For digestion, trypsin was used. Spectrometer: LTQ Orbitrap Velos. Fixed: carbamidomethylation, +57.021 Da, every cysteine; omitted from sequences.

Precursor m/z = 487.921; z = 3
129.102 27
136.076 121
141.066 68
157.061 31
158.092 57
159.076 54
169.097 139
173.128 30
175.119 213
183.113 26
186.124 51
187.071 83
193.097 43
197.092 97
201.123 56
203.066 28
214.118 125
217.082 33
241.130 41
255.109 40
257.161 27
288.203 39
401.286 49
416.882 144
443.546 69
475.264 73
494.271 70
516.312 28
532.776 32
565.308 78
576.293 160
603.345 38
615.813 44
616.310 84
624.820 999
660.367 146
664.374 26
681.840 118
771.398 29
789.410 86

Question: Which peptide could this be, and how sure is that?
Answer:
1. VNPSDREVAGYVR (99%)

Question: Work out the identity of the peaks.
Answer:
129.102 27 n/a
136.076 121 immonium Y
141.066 68 n/a
157.061 31 n/a
158.092 57 y1-NH3
159.076 54 n/a
169.097 139 n/a
173.128 30 n/a
175.119 213 y1
183.113 26 n/a
186.124 51 a2
187.071 83 n/a
193.097 43 n/a
197.092 97 b2-NH3
201.123 56 n/a
203.066 28 int. SD
214.118 125 b2
217.082 33 n/a
241.130 41 n/a
255.109 40 n/a
257.161 27 y2-NH3
288.203 39 n/a
401.286 49 n/a
416.882 144 y11 3+
443.546 69 n/a
475.264 73 y8 2+
494.271 70 y4
516.312 28 n/a
532.776 32 y9 2+
565.308 78 y5
576.293 160 y10 2+
603.345 38 n/a
615.813 44 y11-H2O 2+
616.310 84 y11-NH3 2+
624.820 999 y11 2+
660.367 146 n/a
664.374 26 y6
681.840 118 y12 2+
771.398 29 n/a
789.410 86 n/a